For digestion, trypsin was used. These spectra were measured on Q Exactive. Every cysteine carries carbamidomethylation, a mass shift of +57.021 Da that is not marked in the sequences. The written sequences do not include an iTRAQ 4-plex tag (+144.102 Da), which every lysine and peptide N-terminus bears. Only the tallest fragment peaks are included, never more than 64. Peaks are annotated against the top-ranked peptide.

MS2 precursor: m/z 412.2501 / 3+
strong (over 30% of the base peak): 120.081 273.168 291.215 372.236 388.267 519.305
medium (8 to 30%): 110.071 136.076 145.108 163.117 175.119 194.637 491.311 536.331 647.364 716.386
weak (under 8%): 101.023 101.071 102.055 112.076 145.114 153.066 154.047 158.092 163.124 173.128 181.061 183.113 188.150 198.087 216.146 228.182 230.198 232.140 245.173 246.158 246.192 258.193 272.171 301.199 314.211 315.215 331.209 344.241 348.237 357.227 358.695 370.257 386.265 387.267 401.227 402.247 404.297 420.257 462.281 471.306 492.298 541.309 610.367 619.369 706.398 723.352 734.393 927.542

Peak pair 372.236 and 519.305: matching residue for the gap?
The separation is 147.069, consistent with phenylalanine (F) at residue mass 147.068.

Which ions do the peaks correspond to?
291.22	y_1 +K
388.27	y_2 +P
194.64	y_2^2+
273.17	b_1 +Q
372.24	b_2 +V
519.31	b_3 +F
647.36	b_4 +Q
734.39	b_5 +S
370.26	y_2-18
716.39	b_5-18
245.17	a_1
344.24	a_2
491.31	a_3
619.37	a_4
706.40	a_5
101.07	imm(Q)
120.08	imm(F)
145.11	intact tag

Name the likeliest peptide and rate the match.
{"QVFQSLPK": "99%"}

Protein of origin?
Mitochondrial import inner membrane translocase subunit TIM14 (Dnajc19, Q9CQV7), residues 35 to 42.

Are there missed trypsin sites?
Missed cleavages: none.

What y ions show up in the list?
y1 and y2.

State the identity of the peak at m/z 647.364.
The ion b_4 accounts for m/z 647.364: the first 4 residues (QVFQ), charge 1+.